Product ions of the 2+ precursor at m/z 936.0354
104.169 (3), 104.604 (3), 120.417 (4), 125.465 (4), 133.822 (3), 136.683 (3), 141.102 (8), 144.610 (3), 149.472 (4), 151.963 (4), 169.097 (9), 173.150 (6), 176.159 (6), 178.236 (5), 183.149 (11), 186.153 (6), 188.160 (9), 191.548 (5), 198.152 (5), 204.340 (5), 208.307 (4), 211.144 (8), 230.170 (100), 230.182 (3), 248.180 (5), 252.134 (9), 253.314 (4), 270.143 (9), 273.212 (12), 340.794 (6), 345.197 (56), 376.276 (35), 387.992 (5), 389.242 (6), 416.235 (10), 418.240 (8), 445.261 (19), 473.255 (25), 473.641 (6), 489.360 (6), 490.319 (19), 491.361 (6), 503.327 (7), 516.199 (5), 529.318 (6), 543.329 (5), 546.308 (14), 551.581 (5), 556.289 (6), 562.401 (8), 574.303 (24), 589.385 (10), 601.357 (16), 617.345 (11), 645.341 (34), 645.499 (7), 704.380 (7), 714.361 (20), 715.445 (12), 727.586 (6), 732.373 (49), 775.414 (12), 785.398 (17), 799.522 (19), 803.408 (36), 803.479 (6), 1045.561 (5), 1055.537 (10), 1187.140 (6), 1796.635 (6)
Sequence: (+229.16)-DQTASAPATPLVNK(+229.16) (prob. 99%)
Modified residues: a TMT 6/10/11-plex tag on the N-terminus and a TMT 6/10/11-plex tag on K14
Formula: C76[13C]8H141N19[15N]2O26
Calculated mass: 1870.0566 Da
Precursor error: -0.2 ppm
Bonds covered: 10 of 13
Protein match: Cordon-bleu protein-like 1 (COBLL1, Q53SF7)
Taxon: Homo sapiens
Measured neutral mass: 1870.056 Da
Order not shown by the fragments: P7-T9, P10-L11
Fragment annotation: 376.276 y1, 490.319 y2, 589.385 y3, 799.522 y5, 345.197 b1, 473.255 b2, 574.303 b3, 645.341 b4, 732.373 b5, 803.408 b6, 556.289 b3-H2O, 714.361 b5-H2O, 785.398 b6-H2O, 445.261 a2, 546.308 a3, 617.345 a4, 704.380 a5, 775.414 a6, 141.102 int. AP-CO, 169.097 int. AP, 183.149 int. PL-CO, 211.144 int. PL, 252.134 int. PAT-H2O, 270.143 int. PAT, 230.170 whole tag

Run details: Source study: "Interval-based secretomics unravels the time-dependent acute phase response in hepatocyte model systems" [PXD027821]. Material from Homo sapiens was analysed. The sample: material: secretome (cell culture supernatant). Cleavage enzyme: trypsin. Instrument used: Q Exactive.